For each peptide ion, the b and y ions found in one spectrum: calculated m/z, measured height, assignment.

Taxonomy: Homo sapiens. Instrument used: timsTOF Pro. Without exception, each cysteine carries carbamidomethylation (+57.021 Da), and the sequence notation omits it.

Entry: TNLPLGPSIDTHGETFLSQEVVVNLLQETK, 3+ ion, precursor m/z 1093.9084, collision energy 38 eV
(216.098,66) = b2+
(329.182,54) = b3+
(377.203,61) = y3+
(505.262,38) = y4+
(539.319,29) = b5+
(596.340,80) = b6+
(618.346,39) = y5+
(636.364,71) = y11++
(731.430,39) = y6+
(743.909,86) = y13++
(840.915,56) = b16++
(845.473,49) = y7+
(897.457,52) = b17++
(944.541,22) = y8+
(1005.002,86) = b19++
(1043.609,97) = y9+
(1119.058,59) = b21++
(1142.678,22) = y10+
(1168.592,57) = b22++
(1218.126,100) = b23++
(1271.721,39) = y11+
(1275.148,49) = b24++
(1342.693,66) = y24++

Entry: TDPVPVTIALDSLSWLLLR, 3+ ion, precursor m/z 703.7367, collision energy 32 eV
(401.287,79) = y3+
(413.203,63) = b4+
(494.303,68) = y8++
(514.371,63) = y4+
(609.324,87) = b6+
(700.450,72) = y5+
(710.372,65) = b7+
(787.482,70) = y6+
(849.003,100) = y15++
(894.493,26) = b9+
(1007.577,88) = b10+
(1286.747,52) = y11+

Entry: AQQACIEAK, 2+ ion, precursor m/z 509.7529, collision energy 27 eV
(218.150,36) = y2+
(328.162,45) = b3+
(347.193,74) = y3+
(460.277,73) = y4+
(559.229,40) = b5+
(620.307,53) = y5+
(691.344,100) = y6+
(819.403,91) = y7+

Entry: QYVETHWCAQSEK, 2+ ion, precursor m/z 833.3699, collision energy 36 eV
(292.129,100) = b2+
(391.198,49) = b3+
(520.240,34) = b4+
(621.288,43) = b5+
(722.314,55) = y6+
(758.347,46) = b6+
(908.393,38) = y7+
(1045.452,52) = y8+

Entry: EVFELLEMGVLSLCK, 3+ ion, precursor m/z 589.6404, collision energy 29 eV
(507.260,41) = y4+
(618.313,24) = b5+
(620.344,100) = y5+
(776.433,52) = y7+
(860.440,42) = b7+

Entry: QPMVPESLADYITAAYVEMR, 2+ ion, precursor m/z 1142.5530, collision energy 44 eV
(456.228,57) = b4+
(534.270,100) = y4+
(768.371,41) = y6+
(769.355,25) = b7+
(882.439,65) = b8+
(1331.630,49) = y11+

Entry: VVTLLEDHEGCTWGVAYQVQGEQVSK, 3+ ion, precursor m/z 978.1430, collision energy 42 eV
(668.349,34) = y12++
(770.859,70) = b13++
(799.369,35) = b14++
(848.904,100) = b15++
(1036.531,43) = b9+
(1093.552,9) = b10+
(1236.579,79) = b22++
(1236.622,43) = y11+

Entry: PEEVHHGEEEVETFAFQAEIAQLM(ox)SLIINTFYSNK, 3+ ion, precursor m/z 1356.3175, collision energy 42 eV
(348.188,47) = y3+
(759.367,80) = y6+
(873.410,74) = y7+
(998.440,100) = b17++
(1033.958,68) = b18++
(1155.021,82) = b20++
(1559.814,22) = y13+

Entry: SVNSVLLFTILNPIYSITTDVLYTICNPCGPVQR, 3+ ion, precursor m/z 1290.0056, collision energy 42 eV
(301.151,25) = b3+
(303.178,32) = y2+
(388.183,62) = b4+
(464.227,36) = y8++
(487.251,35) = b5+
(499.299,100) = y4+
(556.320,53) = y5+
(600.335,78) = b6+
(600.784,38) = y10++
(651.308,30) = y11++
(713.419,52) = b7+
(716.351,10) = y6+
(732.840,50) = y12++
(789.382,36) = y13++
(813.404,51) = y7+
(838.916,43) = y14++
(860.488,71) = b8+
(927.447,26) = y8+
(946.953,38) = y16++
(961.535,35) = b9+
(997.477,43) = y17++
(1074.619,67) = b10+
(1087.477,67) = y9+
(1097.535,60) = y19++
(1179.067,17) = y20++
(1187.703,25) = b11+
(1200.561,17) = y10+
(1235.609,24) = y21++
(1284.135,42) = y22++
(1301.609,43) = y11+
(1301.746,26) = b12+
(1341.157,50) = y23++
(1397.699,50) = y24++
(1464.672,12) = y12+
(1504.765,26) = y26++
(1674.947,17) = b15+

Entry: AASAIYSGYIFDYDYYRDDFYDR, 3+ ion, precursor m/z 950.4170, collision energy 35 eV
(301.151,100) = b4+
(414.235,79) = b5+
(577.298,47) = b6+
(656.783,29) = y9++
(664.330,52) = b7+
(714.297,64) = y10++
(721.352,62) = b8+
(853.342,46) = y12++
(926.876,44) = y13++
(983.418,52) = y14++
(986.433,95) = y7+
(1064.950,57) = y15++
(1093.461,63) = y16++
(1136.977,60) = y17++
(1218.508,13) = y18++
(1275.050,51) = y19++
(1310.569,60) = y20++
(1354.085,56) = y21++

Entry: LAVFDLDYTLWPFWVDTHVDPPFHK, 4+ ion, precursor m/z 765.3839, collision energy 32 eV
(284.172,97) = y2+
(546.292,68) = b5+
(625.346,46) = y5+
(659.376,59) = b6+
(739.365,73) = y12++
(740.373,34) = y6+
(861.425,84) = y14++
(954.465,100) = y15++
(1151.598,85) = b10+

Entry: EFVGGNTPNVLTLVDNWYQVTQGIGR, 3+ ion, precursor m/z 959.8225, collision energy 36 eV
(277.118,100) = b2+
(402.246,92) = y4+
(631.352,47) = y6+
(705.320,61) = b7+
(730.421,13) = y7+
(824.926,62) = y14++
(858.479,71) = y8+
(1015.484,85) = b10+
(1128.568,60) = b11+
(1229.616,73) = b12+
(1321.665,58) = y11+
(1436.692,47) = y12+

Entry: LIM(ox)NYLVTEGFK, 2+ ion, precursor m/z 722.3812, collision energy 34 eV
(374.211,60) = b3+
(581.293,100) = y5+
(651.317,71) = b5+
(680.361,91) = y6+
(793.445,13) = y7+
(1070.552,54) = y9+
(1217.587,62) = y10+

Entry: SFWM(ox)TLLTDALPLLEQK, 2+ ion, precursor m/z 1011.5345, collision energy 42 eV
(404.214,90) = y3+
(568.222,61) = b4+
(727.435,100) = y6+
(782.354,33) = b6+
(895.438,41) = b7+
(911.556,42) = y8+
(1127.631,33) = y10+